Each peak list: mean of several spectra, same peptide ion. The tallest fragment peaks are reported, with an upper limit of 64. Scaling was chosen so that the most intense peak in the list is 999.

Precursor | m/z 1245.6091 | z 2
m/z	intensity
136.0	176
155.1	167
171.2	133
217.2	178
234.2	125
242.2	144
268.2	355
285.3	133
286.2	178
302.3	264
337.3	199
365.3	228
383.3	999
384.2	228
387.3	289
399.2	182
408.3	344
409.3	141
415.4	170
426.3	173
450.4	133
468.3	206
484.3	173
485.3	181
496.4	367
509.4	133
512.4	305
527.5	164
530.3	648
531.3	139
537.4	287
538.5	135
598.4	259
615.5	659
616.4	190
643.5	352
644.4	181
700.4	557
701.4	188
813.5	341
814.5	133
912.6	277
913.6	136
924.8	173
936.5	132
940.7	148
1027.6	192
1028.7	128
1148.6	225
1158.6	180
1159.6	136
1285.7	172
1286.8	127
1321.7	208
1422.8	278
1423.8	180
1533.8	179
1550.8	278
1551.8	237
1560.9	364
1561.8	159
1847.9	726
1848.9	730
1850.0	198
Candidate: FPGLDLPTVQTYMDVIYESSSK - 99%
Molecular formula: C113H172N24O37S
Intensity explained: 61%
Backbone bonds with an ion: 15 of 21
Order taken from the database: F1-G3, P7-V9, S21-K22
Matched peaks:
- a2 or y2-NH3, 217.2
- y2, 234.2
- b3, 302.3
- a4, 387.3
- y4, 408.3
- b4, 415.4
- b5-H2O, 512.4
- b5, 530.3
- b5 M+1, 531.3
- y5, 537.4
- y5 M+1, 538.5
- a6, 615.5
- b6, 643.5
- b6 M+1, 644.4
- y6, 700.4
- y6 M+1, 701.4
- y7, 813.5
- y7 M+1, 814.5
- y8, 912.6
- y8 M+1, 913.6
- y16^2+, 924.8
- b9, 940.7
- y9, 1027.6
- y9 M+1, 1028.7
- y10, 1158.6
- y10 M+1, 1159.6
- y11, 1321.7
- y12, 1422.8
- y12 M+1, 1423.8
- y13-NH3, 1533.8
- y13, 1550.8
- y13 M+1, 1551.8
- b14-H2O, 1560.9
- y16, 1847.9
- y16 M+1, 1848.9

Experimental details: Species: Zea mays. Which fragmentation method? HCD. The fragment scans are low resolution (about ±0.5 m/z).